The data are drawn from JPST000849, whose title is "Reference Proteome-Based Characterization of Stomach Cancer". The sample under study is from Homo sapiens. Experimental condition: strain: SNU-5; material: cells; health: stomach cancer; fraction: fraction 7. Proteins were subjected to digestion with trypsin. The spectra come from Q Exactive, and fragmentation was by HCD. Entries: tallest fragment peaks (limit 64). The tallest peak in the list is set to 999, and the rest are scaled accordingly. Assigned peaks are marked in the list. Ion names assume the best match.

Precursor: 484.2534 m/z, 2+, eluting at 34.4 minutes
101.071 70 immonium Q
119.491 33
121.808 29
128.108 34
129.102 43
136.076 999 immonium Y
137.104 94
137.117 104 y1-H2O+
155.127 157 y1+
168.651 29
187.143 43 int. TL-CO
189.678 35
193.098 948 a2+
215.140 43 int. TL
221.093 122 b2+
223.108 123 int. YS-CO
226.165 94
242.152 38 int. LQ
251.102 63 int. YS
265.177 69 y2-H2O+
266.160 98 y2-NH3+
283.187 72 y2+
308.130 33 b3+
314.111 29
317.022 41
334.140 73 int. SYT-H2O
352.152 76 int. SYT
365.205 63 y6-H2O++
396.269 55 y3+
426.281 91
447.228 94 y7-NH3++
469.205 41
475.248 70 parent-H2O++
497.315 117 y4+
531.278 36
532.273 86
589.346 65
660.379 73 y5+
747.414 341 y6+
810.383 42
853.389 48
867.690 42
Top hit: GYSYTLQK(+8), probability 0.99
Elemental formula: C38[13C]6H66N8[15N]2O14 | Calculated monoisotopic mass: 966.4902 Da | Mass error: +2.1 ppm | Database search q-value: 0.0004 | Order not fixed by the main ion series: G1-Y2